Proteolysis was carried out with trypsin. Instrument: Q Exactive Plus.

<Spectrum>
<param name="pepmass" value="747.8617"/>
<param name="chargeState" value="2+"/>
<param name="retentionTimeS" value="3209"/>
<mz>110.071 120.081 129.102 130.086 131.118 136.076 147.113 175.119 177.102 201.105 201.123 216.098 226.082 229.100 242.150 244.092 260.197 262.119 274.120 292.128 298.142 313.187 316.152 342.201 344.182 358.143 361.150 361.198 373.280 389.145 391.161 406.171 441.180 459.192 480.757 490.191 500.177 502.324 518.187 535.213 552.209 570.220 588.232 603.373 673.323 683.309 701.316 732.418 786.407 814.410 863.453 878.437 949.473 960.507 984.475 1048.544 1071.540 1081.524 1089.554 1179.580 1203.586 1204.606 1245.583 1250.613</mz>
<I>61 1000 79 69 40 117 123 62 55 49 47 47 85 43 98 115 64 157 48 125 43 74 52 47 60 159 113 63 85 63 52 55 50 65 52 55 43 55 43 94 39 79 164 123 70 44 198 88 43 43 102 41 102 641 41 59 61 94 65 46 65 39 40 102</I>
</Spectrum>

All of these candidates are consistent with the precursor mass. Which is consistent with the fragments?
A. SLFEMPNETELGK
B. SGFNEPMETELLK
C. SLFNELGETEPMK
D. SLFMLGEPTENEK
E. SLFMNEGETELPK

B, peptide SGFNEPMETELLK. Matched b and y ion counts: 2 for A, 14 for B, 2 for C, 2 for D and 2 for E.

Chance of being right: 99%
Marked peaks:
147.113,y1
260.197,y2
373.280,y3
502.324,y4
603.373,y5
732.418,y6
863.453,y7
960.507,y8
480.757,y8²⁺
1089.554,y9
1203.586,y10
292.128,b3
406.171,b4
535.213,b5
129.102,y1-H2O
130.086,y1-NH3
1071.540,y9-H2O
274.120,b3-H2O
389.145,b4-NH3
518.187,b5-NH3
201.105,internal PM-CO
216.098,internal NE-CO
226.082,internal NE-H2O
229.100,internal PM
244.092,internal NE
262.119,internal FN
344.182,internal TEL
358.143,internal EPM
391.161,internal FNE
459.192,internal PMET
588.232,internal PMETE
701.316,internal PMETEL
120.081,F immonium